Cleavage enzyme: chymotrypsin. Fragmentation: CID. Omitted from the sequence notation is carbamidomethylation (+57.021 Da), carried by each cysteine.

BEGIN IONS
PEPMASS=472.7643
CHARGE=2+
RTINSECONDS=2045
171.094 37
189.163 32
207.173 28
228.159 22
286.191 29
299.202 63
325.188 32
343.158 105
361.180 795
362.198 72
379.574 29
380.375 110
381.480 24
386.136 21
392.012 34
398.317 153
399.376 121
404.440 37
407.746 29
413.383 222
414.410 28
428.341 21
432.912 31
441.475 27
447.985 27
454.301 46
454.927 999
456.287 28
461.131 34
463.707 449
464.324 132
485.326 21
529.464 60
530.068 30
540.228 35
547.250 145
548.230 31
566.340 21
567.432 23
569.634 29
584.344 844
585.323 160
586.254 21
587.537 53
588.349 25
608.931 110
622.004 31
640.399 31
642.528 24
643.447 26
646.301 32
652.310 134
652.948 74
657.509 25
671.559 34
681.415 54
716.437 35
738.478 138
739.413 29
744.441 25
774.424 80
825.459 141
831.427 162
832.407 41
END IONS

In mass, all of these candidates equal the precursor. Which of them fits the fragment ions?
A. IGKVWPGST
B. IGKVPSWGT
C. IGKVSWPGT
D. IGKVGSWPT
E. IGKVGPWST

The answer is A. Matches among the b and y ions: 9 for A, 6 for B, 7 for C, 7 for D and 7 for E.

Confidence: very strong, 99%
Fragment assignments: b3 299.202 | y4-H2O 343.158 | y4 361.180 | y5 547.250 | b5-H2O 566.340 | b5 584.344 | y6 646.301 | b6 681.415 | y7 774.424 | b8 825.459 | y8 831.427